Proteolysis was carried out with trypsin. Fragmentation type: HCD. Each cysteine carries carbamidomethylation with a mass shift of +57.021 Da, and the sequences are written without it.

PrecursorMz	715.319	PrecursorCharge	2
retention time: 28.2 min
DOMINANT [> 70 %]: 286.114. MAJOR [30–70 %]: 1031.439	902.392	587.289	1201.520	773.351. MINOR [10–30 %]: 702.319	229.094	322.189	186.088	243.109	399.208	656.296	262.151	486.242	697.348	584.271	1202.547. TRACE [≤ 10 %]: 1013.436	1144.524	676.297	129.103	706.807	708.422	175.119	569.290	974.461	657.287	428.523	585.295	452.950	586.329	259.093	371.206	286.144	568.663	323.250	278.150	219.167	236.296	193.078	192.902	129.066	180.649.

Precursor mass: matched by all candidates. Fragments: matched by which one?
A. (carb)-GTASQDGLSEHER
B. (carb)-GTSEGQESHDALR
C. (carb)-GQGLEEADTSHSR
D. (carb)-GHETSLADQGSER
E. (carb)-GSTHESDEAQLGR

Result: C, (carb)-GQGLEEADTSHSR.

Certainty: high, 99%
Ion assignments: 175.119 y(1), 186.088 internal QG, 229.094 b(2), 259.093 internal EE, 262.151 y(2), 286.114 b(3), 399.208 y(3), 486.242 y(4), 569.290 y(5)-H2O, 587.289 y(5), 656.296 y(12)-H2O²⁺, 657.287 b(6), 702.319 y(6), 706.807 prec-NH3²⁺, 773.351 y(7), 902.392 y(8), 1013.436 b(10)-H2O, 1031.439 b(10), 1144.524 y(10)